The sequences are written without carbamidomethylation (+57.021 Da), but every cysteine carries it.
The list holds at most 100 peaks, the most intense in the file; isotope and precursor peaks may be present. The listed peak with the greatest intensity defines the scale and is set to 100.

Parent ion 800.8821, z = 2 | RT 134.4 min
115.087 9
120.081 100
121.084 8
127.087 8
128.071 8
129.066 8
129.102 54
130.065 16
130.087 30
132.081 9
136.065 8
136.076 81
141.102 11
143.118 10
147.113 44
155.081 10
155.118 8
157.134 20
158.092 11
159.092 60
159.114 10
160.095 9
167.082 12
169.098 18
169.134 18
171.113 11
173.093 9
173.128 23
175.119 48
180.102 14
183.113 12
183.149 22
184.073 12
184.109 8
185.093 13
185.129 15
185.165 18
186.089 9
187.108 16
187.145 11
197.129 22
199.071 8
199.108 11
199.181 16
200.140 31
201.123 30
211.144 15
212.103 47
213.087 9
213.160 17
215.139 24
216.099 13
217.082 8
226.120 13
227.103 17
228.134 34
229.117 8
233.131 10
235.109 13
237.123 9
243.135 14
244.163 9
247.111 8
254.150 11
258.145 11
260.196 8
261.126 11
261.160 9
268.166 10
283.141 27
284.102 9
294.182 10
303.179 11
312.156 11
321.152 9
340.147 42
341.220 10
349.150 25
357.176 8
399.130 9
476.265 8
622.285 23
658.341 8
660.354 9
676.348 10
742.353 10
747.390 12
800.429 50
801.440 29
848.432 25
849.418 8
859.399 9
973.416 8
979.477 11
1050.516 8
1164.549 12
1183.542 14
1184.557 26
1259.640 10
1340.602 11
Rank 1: [Gln->pyro-Glu]-QDLPNAMTAAELTDK
Conf.: 99%
PTMs: cyclisation to pyroglutamate on the N-terminus | Elemental formula: C67H109N17O26S | Monoisotopic mass: 1599.7450 Da | Backbone bonds with an ion: 9 of 14 | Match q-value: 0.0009 | Protein: ADP-ribosylation factor (arf-5, G5EFK4) | Position in protein: 128-142
Labelled peaks: y1 = 147.113 | y4 = 476.265 | y6 = 676.348 | y7 = 747.390 | y8 = 848.432 | y9 = 979.477 | y10 = 1050.516 | y11 = 1164.549 | b3 = 340.147 | b6 = 622.285 | y1-H2O = 129.102 | y1-NH3 = 130.087 | y6-H2O = 658.341 | a2 = 199.071 | a3 = 312.156

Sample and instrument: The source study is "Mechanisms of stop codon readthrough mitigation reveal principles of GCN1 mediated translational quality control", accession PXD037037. Organisms in this study: Caenorhabditis elegans and Homo sapiens. The proteins were cleaved with trypsin. Instrument used: Q Exactive HF. Fragmentation used: HCD.